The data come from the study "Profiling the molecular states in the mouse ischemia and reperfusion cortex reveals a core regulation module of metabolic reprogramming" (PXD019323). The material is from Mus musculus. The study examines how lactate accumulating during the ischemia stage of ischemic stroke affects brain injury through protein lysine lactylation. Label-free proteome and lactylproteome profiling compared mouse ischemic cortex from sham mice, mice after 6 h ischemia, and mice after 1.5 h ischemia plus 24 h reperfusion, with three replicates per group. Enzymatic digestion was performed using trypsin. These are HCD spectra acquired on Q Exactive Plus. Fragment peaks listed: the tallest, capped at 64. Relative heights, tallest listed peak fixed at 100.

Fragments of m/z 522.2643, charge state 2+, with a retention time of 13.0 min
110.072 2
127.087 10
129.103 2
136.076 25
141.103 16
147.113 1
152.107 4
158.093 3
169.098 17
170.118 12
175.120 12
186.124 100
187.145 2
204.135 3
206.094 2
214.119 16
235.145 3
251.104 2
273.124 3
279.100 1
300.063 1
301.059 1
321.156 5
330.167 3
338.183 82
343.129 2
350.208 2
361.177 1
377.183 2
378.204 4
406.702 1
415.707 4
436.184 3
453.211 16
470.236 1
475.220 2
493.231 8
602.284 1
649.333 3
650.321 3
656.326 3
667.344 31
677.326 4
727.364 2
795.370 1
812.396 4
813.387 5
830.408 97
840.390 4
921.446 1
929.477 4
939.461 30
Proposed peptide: NVYK(+86.04)DYR
Match confidence: 90%
Modifications: hydroxyisobutyrylation on K4
Formula: C47H70N12O15
Explained intensity: 77%
Backbone bonds with an ion: 6 of 6
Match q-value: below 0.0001
Observed mass: 1042.514 Da
Stretches of unproven order: none
Peak identities:
110.072 2 ?
127.087 10 ?
129.103 2 ?
136.076 25 imm(Y)
141.103 16 ?
147.113 1 ?
152.107 4 ?
158.093 3 y1-NH3+
169.098 17 ?
170.118 12 ?
175.120 12 y1+
186.124 100 a2+
187.145 2 ?
204.135 3 ?
206.094 2 ?
214.119 16 b2+
235.145 3 ?
251.104 2 internal-DY-CO
273.124 3 ?
279.100 1 internal-DY
300.063 1 ?
301.059 1 ?
321.156 5 y2-NH3+
330.167 3 internal-K(+86.04)D
338.183 82 y2+
343.129 2 ?
350.208 2 internal-YK(+86.04)-CO
361.177 1 ?
377.183 2 b3+
378.204 4 internal-YK(+86.04)
406.702 1 y5-H2O++
415.707 4 y5++
436.184 3 y3-NH3+
453.211 16 y3+
470.236 1 ?
475.220 2 ?
493.231 8 internal-YK(+86.04)D
602.284 1 ?
649.333 3 y4-H2O+
650.321 3 y4-NH3+
656.326 3 ?
667.344 31 y4+
677.326 4 ?
727.364 2 ?
795.370 1 ?
812.396 4 y5-H2O+
813.387 5 y5-NH3+
830.408 97 y5+
840.390 4 ?
921.446 1 ?
929.477 4 y6+
939.461 30 ?